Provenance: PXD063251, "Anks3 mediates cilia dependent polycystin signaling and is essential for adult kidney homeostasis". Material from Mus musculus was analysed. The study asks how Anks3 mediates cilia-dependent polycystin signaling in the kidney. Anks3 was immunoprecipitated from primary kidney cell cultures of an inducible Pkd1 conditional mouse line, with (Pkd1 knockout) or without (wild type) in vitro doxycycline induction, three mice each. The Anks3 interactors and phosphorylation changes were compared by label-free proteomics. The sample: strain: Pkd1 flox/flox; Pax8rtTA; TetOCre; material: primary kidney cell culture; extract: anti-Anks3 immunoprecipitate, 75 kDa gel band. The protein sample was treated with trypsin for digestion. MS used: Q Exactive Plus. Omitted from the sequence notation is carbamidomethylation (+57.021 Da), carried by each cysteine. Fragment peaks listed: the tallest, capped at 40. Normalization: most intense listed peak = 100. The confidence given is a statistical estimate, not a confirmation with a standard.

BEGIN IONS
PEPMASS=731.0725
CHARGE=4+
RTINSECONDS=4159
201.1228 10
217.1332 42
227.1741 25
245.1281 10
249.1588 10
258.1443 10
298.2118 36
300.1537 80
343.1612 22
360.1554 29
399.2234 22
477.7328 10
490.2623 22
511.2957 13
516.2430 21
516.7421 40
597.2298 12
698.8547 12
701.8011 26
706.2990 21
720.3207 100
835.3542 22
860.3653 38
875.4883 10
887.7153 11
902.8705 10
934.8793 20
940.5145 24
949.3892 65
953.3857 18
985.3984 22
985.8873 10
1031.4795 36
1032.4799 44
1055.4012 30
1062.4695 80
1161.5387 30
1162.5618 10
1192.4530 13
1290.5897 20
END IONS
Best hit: VPFDAATLHTSTAM(ox)AAQHGM(diox)DDDGTGQK
Certainty: low, 40%
Could also be: something else (low, 60%)
Fragment annotation:
- 490.2623: y5
- 720.3207: y7
- 835.3542: y8
- 1055.4012: y10
- 1192.4530: y11
- 934.8793: y18^2
- 985.3984: y19^2
- 258.1443: y2-NH3
- 360.1554: PFD internal